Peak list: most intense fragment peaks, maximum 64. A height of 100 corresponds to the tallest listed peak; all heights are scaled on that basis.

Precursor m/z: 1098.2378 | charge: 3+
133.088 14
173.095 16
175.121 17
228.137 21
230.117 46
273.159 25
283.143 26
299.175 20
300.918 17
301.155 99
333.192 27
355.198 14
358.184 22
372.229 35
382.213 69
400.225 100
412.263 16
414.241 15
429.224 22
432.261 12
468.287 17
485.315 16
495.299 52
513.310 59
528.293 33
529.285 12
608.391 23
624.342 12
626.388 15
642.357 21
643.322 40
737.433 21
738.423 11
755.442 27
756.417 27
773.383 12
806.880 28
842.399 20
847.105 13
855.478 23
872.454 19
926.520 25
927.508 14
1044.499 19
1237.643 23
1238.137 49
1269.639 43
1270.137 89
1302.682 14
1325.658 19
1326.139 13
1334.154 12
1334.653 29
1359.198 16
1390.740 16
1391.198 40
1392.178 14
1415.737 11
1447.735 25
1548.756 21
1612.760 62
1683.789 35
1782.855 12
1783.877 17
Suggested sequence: TAGAVILEPIM[Oxidation]AVDIVAPEDNLGDVM[Oxidation]GHVSAR - 99%
Modified residues: oxidation on M11 and oxidation on M26; Elemental formula: C141H234N38O48S2; Calculated monoisotopic mass: 3291.6479 Da; Precursor error: +13.3 ppm; Matched intensity: 76%; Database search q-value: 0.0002; Order not fixed by the main ion series: T1-A2, P9-I15, P18-L22, G23-D24, M26-H28, S30-A31
Fragment ions: y1 (175.121); y3 (333.192); y4 (432.261); y7 (773.383); y8 (872.454); y10 (1044.499); y15 (1612.760); y15^2+ (806.880); y16 (1683.789); y16^2+ (842.399); y17 (1782.855); y24^2+ (1269.639); y25^2+ (1334.154); b2 (173.095); b3 (230.117); b4 (301.155); b5 (400.225); b6 (513.310); b7 (626.388); b8 (755.442); y15-64 (1548.756); y24-64^2+ (1237.643); y25-17^2+ (1325.658); b4-18 (283.143); b5-18 (382.213); b6-18 (495.299); b7-18 (608.391); b8-18 (737.433); a4 (273.159); a5 (372.229); a6 (485.315); NL internal (228.137); AGAV internal (299.175); PIM[Oxidation] internal (358.184); PIM[Oxidation]A internal (429.224); PIM[Oxidation]AV internal (528.293); PIM[Oxidation]AVD internal (643.322); y24-64^2+ isotope (1238.137); y24^2+ isotope (1270.137); y25^2+ isotope (1334.653)

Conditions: Sample conditions: material: bacterial cells; medium: meat simulation medium; time: exponential growth phase. Enzymatic digestion was performed using trypsin. Fragmentation was carried out by HCD, with Q Exactive HF-X as the instrument.